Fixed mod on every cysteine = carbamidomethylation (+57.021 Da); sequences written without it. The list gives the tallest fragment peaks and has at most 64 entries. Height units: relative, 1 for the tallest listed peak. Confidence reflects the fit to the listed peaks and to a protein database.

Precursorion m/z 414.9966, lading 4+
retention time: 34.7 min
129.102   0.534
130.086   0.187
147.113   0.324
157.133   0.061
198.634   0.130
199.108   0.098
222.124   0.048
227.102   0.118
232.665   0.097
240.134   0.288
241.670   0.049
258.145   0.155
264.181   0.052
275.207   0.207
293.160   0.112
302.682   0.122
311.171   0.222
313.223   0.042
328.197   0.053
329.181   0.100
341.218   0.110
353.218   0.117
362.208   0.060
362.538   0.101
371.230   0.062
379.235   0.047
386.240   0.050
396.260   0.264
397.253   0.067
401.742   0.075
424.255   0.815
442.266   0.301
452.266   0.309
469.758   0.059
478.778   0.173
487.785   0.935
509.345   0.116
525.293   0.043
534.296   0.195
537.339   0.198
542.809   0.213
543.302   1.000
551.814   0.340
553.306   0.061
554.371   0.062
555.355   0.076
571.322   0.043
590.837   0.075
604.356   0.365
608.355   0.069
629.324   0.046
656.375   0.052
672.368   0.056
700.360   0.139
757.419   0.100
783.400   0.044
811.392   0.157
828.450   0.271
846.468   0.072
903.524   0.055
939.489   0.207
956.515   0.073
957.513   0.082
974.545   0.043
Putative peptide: EKAILQATLREEKK (confident, 99%)
Modified residues: none
Bonds covered: 9 of 13
Protein match: Aminoacyl tRNA synthase complex-interacting multifunctional protein 1 (AIMP1, Q12904)
Protein positions: 34-47
Taxon: Homo sapiens
Neutral mass: 1655.957 Da
Order not fixed by the main ion series: E1-K2, L9-E12
Ions assigned:
129.102: y1-H2O+
130.086: y1-NH3+
147.113: y1+
240.134: b2-H2O+
258.145: b2+
275.207: y2+
311.171: b3-H2O+
313.223: KAI internal
329.181: b3+
386.240: y3-H2O+
401.742: y6++
424.255: b4-H2O+
442.266: b4+
452.266: y7++
478.778: y8-H2O++
487.785: y8++
537.339: b5-H2O+
542.809: y9-H2O++
543.302: y9-NH3++
551.814: y9++
555.355: b5+
608.355: y10++
672.368: y5-NH3+
903.524: y7+

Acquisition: The material is from Homo sapiens. Proteins were cut into peptides with trypsin. The experiment used HCD for fragmentation.